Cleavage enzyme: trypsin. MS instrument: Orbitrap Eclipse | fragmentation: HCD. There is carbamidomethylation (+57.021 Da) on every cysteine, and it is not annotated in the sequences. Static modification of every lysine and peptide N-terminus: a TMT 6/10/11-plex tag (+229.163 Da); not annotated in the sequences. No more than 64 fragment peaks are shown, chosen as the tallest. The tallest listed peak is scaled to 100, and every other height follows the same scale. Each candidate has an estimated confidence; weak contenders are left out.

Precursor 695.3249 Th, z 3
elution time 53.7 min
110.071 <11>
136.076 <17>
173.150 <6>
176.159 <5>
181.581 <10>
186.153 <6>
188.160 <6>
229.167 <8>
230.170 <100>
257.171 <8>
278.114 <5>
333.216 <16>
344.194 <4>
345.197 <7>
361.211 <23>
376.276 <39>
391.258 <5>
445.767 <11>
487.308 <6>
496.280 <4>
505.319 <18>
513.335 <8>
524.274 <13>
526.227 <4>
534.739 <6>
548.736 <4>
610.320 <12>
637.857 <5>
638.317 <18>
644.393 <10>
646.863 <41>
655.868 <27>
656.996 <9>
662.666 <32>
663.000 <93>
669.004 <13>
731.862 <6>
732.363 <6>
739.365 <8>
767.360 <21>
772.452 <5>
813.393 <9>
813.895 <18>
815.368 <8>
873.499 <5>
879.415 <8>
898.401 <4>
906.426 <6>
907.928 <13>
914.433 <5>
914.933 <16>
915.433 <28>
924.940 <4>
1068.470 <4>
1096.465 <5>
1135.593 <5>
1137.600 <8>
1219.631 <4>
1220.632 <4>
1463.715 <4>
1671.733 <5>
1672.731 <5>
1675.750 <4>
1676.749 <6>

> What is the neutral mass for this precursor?
2082.953 Da, where the mass equals 3 times (m/z − 1.00728).

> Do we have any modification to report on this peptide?
Yes, namely phosphorylation on S6.

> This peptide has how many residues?
The peptide is 12 residues long.

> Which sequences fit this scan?
MYNEMS(+79.97)ETQREK
Confidence in the match: 99%
Other contenders: none

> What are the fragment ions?
- 376.276: y1
- 505.319: y2
- 445.767: y5++
- 361.211: b1
- 524.274: b2
- 638.317: b3
- 767.360: b4
- 898.401: b5
- 487.308: y2-H2O
- 644.393: y3-NH3
- 772.452: y4-NH3
- 873.499: y5-NH3
- 1219.631: y8-H3PO4
- 731.862: y10-H3PO4++
- 813.393: y11-H3PO4++
- 1096.465: b7-H3PO4
- 333.216: a1
- 496.280: a2
- 610.320: a3
- 739.365: a4
- 662.666: precursor-H3PO4+++
- 136.076: Imm-Y
- 230.170: whole tag
- 732.363: y10-H3PO4++ isotope
- 813.895: y11-H3PO4++ isotope
- 1220.632: y8-H3PO4 isotope

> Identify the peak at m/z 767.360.
m/z 767.360 is assigned as b4, that is, the first 4 residues (MYNE), charge 1+.

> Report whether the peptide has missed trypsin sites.
Total missed: 1 (after R10).